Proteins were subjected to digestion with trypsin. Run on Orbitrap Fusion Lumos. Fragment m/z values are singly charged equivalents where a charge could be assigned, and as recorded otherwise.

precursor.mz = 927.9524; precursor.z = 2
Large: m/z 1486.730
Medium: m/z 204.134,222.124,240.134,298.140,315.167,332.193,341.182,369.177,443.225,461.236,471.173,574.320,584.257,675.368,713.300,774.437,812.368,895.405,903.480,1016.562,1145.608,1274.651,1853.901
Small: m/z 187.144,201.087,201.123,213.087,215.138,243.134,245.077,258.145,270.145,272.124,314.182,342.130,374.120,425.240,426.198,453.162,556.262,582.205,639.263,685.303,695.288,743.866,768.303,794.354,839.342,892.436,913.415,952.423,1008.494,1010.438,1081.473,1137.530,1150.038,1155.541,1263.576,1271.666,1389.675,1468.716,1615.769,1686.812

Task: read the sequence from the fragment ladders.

The precursor sits at m/z 927.9524 with charge 2+, so the neutral mass is 1853.890 Da.

y ions in order from the C-terminus, measured from water plus a proton (19.018):
y2 204.134: +185.116 = a gap that fits G + K (order open)
y3 332.193: +128.059 = Q
y4 461.236: +129.043 = E
y5 574.320: +113.084 = L/I
y6 675.368: +101.048 = T
y7 774.437: +99.069 = V
y8 903.480: +129.043 = E
y9 1016.562: +113.082 = L/I
y10 1145.608: +129.046 = E
y11 1274.651: +129.043 = E
y12 1389.675: +115.024 = D
y13 1486.730: +97.055 = P
y14 1615.769: +129.039 = E
y15 1686.812: +71.043 = A
Intact peptide (MH+) less the final y ion: 168.09 = a gap that fits A + P (order open)

For the b series, read from the N-terminus and start from a proton (1.007):
b 240.134: +239.127 = unidentified residues
b 369.177: +129.043 = E
b 839.342: +470.165 = unidentified residues
b 952.423: +113.081 = L/I
b 1081.473: +129.050 = E

These singly charged ions give only part of the sequence: <168.09>AEPDEELEVTLEQ<185.116>. Read L as L or I.

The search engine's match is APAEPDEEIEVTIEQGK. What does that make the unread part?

Gap 168.09 -> AP (168.090)
Gap 185.116 -> GK (185.116)
Its calculated mass is 1853.889 Da, and the precursor gives 1853.890.

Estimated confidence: very high, 99%
Peak annotations:
204.134  y2
332.193  y3
461.236  y4
574.320  y5
675.368  y6
774.437  y7
903.480  y8
1016.562  y9
1145.608  y10
1274.651  y11
1389.675  y12
1486.730  y13
743.866  y13++
1615.769  y14
1686.812  y15
892.436  y16++
240.134  b3
369.177  b4
839.342  b8
952.423  b9
1081.473  b10
314.182  y3-H2O
315.167  y3-NH3
443.225  y4-H2O
1468.716  y13-H2O
222.124  b3-H2O
1263.576  b12-H2O
341.182  a4
187.144  int. TI-CO
201.087  int. AE
201.123  int. VT
213.087  int. PD
215.138  int. TI
243.134  int. EI
245.077  int. DE
298.140  int. PAE
342.130  int. EPD
374.120  int. DEE
471.173  int. EPDE
584.257  int. PDEEI
639.263  int. PAEPDE
713.300  int. PDEEIE